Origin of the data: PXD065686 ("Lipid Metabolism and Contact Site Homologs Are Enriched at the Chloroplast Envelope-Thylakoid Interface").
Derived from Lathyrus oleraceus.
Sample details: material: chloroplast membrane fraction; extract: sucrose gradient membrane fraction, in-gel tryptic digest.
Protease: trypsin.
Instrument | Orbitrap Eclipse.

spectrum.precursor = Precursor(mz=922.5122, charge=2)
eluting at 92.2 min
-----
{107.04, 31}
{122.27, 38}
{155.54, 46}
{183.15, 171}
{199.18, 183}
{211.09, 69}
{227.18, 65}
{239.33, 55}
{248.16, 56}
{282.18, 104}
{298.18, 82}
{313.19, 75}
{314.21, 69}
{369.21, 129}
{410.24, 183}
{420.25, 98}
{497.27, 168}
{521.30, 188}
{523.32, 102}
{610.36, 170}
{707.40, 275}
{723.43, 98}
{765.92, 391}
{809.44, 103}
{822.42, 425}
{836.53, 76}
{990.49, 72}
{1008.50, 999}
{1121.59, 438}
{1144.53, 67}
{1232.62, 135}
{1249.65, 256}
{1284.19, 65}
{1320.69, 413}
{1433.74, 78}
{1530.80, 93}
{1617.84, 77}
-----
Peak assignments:
| m/z | ion |
|---|---|
| 248.16 | y_2+ +TK |
| 420.25 | y_4+ +TA |
| 521.30 | y_5+ +T |
| 707.40 | y_7+ +SV |
| 822.42 | y_8+ +N[Deamidated] |
| 1008.50 | y_9+ +W |
| 1121.59 | y_10+ +I |
| 1249.65 | y_11+ +Q |
| 1320.69 | y_12+ +A |
| 765.92 | y_14++ +PI |
| 1617.84 | y_15+ +S |
| 227.18 | b_2+ +II |
| 314.21 | b_3+ +S |
| 723.43 | b_7+ |
| 836.53 | b_8+ +I |
| 990.49 | y_9-H2O+ |
| 1232.62 | y_11-NH3+ |
| 199.18 | a_2+ |
| 282.18 | PIA internal |
| 298.18 | ISP internal |
| 313.19 | IAQ internal |
| 369.21 | SPIA internal |
| 410.24 | PIAQ internal |
| 523.32 | PIAQI internal |
Match: IISPIAQIWN[Deamidated]SVTTATK (0.99)
Mods: deamidation on N10 | Calculated monoisotopic mass: 1843.0091 Da | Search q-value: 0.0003 | Organism: Pisum sativum